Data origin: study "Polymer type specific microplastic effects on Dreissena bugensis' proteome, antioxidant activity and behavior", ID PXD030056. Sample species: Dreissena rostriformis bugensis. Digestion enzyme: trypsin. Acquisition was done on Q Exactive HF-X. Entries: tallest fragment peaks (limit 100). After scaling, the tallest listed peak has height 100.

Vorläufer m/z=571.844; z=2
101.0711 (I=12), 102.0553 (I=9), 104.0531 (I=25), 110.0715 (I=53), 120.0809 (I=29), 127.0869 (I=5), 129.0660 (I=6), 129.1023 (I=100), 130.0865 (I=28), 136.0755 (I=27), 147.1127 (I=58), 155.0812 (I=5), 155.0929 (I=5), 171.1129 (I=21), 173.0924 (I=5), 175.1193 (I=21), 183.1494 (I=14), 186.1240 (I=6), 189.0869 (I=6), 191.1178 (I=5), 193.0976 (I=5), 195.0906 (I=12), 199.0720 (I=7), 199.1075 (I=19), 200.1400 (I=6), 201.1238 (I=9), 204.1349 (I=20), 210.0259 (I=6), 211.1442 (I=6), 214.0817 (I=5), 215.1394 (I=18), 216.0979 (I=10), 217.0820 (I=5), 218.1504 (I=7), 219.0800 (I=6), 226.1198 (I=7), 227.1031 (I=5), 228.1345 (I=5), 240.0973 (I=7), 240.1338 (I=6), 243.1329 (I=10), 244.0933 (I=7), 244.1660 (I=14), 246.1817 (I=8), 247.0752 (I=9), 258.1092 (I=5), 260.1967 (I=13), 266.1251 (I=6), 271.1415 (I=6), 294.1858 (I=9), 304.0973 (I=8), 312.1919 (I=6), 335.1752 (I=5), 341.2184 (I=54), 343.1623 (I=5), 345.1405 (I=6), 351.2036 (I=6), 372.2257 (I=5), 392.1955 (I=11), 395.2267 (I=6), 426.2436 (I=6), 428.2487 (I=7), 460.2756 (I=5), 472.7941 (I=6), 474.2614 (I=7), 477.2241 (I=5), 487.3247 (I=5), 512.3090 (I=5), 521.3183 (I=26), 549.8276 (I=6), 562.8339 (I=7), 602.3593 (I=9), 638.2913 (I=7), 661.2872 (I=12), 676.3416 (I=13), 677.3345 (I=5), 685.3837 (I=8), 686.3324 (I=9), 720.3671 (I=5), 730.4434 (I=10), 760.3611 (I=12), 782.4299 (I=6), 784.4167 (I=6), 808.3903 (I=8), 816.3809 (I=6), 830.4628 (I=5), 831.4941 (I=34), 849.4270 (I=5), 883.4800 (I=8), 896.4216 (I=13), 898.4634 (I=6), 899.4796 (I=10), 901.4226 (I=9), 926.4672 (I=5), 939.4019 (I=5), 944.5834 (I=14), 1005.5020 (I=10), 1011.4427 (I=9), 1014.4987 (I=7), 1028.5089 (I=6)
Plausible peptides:
1. TPLTKDQVIK	99%
Modifications: none
Molecular formula: C51H91N13O16
Monoisotopic mass: 1141.6707 Da
Bond coverage: 9 of 9
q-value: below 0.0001
Protein match: Proteasome subunit beta (DPMN_080736, A0A9D3YVR2)
Precursor neutral mass: 1141.673 Da
Peaks accounted for: 101.0711 [Imm-Q], 129.1023 [y1-H2O], 130.0865 [y1-NH3], 147.1127 [y1], 171.1129 [a2], 199.1075 [b2], 260.1967 [y2], 294.1858 [b3-H2O], 312.1919 [b3], 341.2184 [int QVI], 343.1623 [int DQV], 395.2267 [b4-H2O], 472.7941 [y8++], 487.3247 [y4], 512.3090 [y9-H2O++], 521.3183 [y9++], 562.8339 [parent-H2O++], 602.3593 [y5], 730.4434 [y6], 784.4167 [b7], 831.4941 [y7], 883.4800 [b8], 944.5834 [y8]